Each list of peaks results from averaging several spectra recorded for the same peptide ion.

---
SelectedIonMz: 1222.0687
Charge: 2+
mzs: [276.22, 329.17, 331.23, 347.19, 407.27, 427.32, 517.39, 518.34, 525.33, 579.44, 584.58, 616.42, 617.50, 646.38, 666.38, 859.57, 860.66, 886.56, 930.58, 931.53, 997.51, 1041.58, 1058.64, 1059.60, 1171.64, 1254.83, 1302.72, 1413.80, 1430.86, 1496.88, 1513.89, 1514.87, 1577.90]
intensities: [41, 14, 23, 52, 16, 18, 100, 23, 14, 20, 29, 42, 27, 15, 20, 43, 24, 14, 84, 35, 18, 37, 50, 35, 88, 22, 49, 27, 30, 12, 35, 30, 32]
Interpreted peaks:
276.22 y2 +EK
347.19 y3 +A
517.39 y5 +GL
616.42 y6 +V
859.57 y8 +DQ
930.58 y9 +A
1058.64 y10 +Q
1171.64 y11 +L
1302.72 y12 +M
1430.86 y13 +Q
1577.90 y14 +M[+15.9949]
1513.89 b12
329.17 y3-18
1041.58 y10-17
1413.80 y13-17
579.44 a5
518.34 y5 13C
860.66 y8 13C
931.53 y9 13C
1059.60 y10 13C
1514.87 b12 13C
Sequence: YLNSEC[+57.0215]VM[+15.9949]QMLQADQVGLAEK
Estimated probability: 98%
Close rivals: nothing close
Modified residues: carbamidomethylation on C6 and oxidation on M8
Theoretical neutral mass: 2442.1229 Da
Intensity explained: 80%
Residues whose order the peaks leave open: Y1-V7, D14-Q15, G17-L18, E20-K21

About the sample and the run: Sample: Zea mays. For these spectra the fragmentation method was HCD. Fragment masses are of low resolution, good to about 0.5 m/z.